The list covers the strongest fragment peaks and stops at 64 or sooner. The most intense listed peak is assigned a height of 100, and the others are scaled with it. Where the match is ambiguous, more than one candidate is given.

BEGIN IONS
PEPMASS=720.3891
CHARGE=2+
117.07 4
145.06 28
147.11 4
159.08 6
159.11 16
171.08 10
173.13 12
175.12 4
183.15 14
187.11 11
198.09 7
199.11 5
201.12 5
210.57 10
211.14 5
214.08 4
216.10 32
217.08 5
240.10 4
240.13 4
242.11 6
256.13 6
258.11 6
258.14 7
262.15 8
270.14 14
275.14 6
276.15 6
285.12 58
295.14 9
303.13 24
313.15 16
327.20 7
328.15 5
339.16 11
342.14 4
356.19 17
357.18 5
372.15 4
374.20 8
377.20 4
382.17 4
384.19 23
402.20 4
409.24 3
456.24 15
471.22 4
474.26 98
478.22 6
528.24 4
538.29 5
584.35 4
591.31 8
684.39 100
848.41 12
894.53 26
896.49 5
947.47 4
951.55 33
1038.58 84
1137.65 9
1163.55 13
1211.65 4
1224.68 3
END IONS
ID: SGASVSGPIPLPTEK [high, 99%]
PTMs: none; Error: -2.2 ppm; Observed mass: 1438.764 Da; Order taken from the database: S1-G2, P8-I9, P10-L11
Peak assignments: 684.39 is y6 | 474.26 is y4 | 1038.58 is y10 | 285.12 is b4-H2O | 951.55 is y9 | 216.10 is b3 | 145.06 is b2 | 894.53 is y8 | 303.13 is b4 | 384.19 is b5-H2O | 159.11 is SV-CO internal | 456.24 is y4-H2O | 183.15 is PI-CO internal | 187.11 is SV internal | 1137.65 is y11 | 374.20 is a5 | 198.09 is b3-H2O | 258.14 is y2-H2O | 159.08 is AS internal | 242.11 is SGP internal | 276.15 is y2 | 275.14 is a4 | 211.14 is PI internal | 328.15 is PTE internal | 199.11 is PT internal | 538.29 is PLPTE internal | 117.07 is a2 | 471.22 is b6-H2O | 377.20 is y3 | 528.24 is b7-H2O | 402.20 is b5 | 147.11 is y1 | 1224.68 is y12 | 409.24 is PLPT internal

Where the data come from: The sample is from Bacillus subtilis subsp. subtilis str. 168. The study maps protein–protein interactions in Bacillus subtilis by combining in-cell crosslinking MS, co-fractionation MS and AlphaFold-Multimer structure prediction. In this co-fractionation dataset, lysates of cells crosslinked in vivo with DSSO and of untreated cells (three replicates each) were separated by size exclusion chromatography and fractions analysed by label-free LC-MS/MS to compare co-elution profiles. Experimental condition: strain: 168. The proteins underwent trypsin digestion. The mass spectrometer was Q Exactive.